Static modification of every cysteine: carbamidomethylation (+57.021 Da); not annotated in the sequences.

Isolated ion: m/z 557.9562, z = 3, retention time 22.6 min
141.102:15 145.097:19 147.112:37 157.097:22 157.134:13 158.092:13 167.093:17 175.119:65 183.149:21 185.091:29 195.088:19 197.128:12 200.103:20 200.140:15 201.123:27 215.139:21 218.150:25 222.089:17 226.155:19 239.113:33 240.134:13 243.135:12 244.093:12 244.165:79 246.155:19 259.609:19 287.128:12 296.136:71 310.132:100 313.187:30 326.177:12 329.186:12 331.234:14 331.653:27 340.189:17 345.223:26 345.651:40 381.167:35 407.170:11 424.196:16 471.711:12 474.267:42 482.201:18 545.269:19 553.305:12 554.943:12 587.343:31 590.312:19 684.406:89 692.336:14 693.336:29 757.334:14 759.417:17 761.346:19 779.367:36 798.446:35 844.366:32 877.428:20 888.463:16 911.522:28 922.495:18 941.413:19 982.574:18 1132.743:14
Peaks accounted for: b6^2 = 310.132; y6 = 684.406; y1 = 175.119; y4 = 474.267; b7^2 = 345.651; y7 = 798.446; b8^2 = 381.167; b2 = 239.113; y5 = 587.343; y8 = 911.522; y3 = 345.223; b8 = 761.346; y2 = 246.155; y9 = 982.574; b5 = 482.201; int(PIE) = 340.189; y1-NH3 = 158.092; int(EGG) = 244.093; b4-H2O = 407.170
Proposed sequence: THEGGHAALNPIEVAR
Reliability: 0.99
Mods: none
Formula: C71H114N24O23
Calculated monoisotopic mass: 1670.8489 Da
Share of listed intensity explained: 40%
Bond coverage: 12 of 15
Precursor neutral mass: 1670.847 Da

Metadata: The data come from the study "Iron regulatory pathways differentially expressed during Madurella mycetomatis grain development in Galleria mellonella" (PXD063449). Source organism: Madurella mycetomatis. The sample: strain: MM55; material: mycelia; treatment: iron limitation; time: 7 days; medium: iron-deplete yeast nitrogen base with glucose and glutamine, pH 6.5; extract: SDS lysate, FASP tryptic digest. Cleaved with trypsin. Instrument and fragmentation method: Q Exactive, HCD.